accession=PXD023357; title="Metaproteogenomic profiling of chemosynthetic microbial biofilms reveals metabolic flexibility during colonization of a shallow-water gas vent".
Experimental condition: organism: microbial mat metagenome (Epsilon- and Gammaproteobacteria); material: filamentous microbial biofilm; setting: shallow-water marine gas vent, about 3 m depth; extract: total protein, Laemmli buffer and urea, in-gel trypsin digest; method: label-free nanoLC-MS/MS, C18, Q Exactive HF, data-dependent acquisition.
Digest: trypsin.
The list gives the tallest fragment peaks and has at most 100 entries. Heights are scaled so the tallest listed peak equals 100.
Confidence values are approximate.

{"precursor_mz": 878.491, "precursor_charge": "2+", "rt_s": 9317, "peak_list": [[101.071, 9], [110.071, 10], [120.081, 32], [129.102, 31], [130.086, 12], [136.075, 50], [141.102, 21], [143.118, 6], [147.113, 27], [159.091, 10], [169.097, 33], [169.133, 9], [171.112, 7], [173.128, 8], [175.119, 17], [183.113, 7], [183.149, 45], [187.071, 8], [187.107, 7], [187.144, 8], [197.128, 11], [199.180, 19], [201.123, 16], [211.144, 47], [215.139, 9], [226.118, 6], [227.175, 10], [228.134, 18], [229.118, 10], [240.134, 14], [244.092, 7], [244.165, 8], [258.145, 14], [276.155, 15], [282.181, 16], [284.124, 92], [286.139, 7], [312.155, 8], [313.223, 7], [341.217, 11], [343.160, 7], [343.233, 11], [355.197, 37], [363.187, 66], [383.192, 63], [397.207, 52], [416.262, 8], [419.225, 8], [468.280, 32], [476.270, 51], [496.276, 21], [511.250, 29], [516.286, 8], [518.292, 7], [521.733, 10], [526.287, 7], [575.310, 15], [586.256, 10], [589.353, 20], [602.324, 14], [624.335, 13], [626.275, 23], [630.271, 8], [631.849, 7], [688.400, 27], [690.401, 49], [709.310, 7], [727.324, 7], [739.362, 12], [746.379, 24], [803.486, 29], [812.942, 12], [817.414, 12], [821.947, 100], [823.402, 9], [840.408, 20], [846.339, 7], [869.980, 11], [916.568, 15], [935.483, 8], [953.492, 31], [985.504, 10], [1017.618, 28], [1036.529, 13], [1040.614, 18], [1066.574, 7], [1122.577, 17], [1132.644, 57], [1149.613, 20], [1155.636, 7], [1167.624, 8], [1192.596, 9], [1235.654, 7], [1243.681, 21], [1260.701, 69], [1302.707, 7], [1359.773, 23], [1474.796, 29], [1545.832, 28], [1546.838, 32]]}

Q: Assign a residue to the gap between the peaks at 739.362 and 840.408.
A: The spacing of 101.046 matches threonine (T), whose residue mass is 101.048.

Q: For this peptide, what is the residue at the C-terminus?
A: Lysine (K).

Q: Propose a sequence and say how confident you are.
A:
1. IPADVQDTLITLLSEK | 99%

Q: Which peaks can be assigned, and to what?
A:
mz,ion
101.071,Imm-Q
129.102,y1-H2O
130.086,y1-NH3
141.102,PA-CO internal
147.113,y1
169.097,PA internal
173.128,LS-CO internal
183.113,LS-H2O internal
183.149,a2
187.071,AD internal
187.144,TL-CO internal
197.128,TL-H2O internal
199.180,LI-CO internal
201.123,LS internal
211.144,b2
215.139,TL internal
227.175,LI internal
228.134,VQ internal
244.092,QD internal
258.145,y2-H2O
276.155,y2
282.181,b3
284.124,PAD internal
286.139,ADV internal
343.160,DVQ internal
363.187,y3
383.192,PADV internal
397.207,b4
468.280,a5
476.270,y4
496.276,b5
511.250,PADVQ internal
589.353,y5
624.335,b6
626.275,PADVQD internal
690.401,y6
739.362,b7
803.486,y7
812.942,y15-H2O^2
821.947,y15^2
840.408,b8
869.980,parent-NH3^2
916.568,y8
935.483,b9-H2O
953.492,b9
1017.618,y9
1066.574,b10
1132.644,y10
1149.613,b11-H2O
1167.624,b11
1243.681,y11-NH3
1260.701,y11
1359.773,y12
1474.796,y13
1545.832,y14
1546.838,y14+i

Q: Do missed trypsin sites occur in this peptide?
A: Missed cleavages: none.

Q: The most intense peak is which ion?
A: m/z 821.947 is labelled y15^2, which refers to the last 15 residues (PADVQDTLITLLSEK), charge 2+.

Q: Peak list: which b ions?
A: b2, b3, b4, b5, b6, b7, b8, b9, b10 and b11.

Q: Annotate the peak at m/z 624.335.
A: m/z 624.335 is assigned as b6, that is, the first 6 residues (IPADVQ), charge 1+.